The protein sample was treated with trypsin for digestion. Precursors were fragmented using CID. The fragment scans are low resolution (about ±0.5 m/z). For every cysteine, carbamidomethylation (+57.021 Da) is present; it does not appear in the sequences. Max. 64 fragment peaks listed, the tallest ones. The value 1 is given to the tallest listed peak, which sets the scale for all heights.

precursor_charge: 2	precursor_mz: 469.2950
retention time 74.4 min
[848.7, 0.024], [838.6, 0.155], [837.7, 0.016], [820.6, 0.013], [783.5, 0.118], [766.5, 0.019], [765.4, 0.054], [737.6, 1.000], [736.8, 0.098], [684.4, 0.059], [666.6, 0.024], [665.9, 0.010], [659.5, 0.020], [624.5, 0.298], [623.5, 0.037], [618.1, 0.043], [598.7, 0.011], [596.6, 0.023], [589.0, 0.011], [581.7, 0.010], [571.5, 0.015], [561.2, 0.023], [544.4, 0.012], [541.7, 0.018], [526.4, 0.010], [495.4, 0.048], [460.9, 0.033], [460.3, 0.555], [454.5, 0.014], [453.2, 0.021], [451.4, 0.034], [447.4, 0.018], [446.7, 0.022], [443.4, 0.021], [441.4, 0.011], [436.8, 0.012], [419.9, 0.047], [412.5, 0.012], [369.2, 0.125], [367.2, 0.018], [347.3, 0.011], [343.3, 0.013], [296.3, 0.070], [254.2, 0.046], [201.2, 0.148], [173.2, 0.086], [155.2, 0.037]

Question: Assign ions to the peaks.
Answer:
* 155.2 = y1
* 254.2 = y2
* 495.4 = y4
* 624.5 = y5
* 737.6 = y6
* 369.2 = y6++
* 838.6 = y7
* 419.9 = y7++
* 201.2 = b2
* 443.4 = b4
* 684.4 = b6
* 783.5 = b7
* 296.3 = b3-H2O
* 765.4 = b7-H2O
* 173.2 = a2
* 460.3 = p-H2O++

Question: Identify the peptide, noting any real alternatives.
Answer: VTIEQLVK(+8.01) [0.99]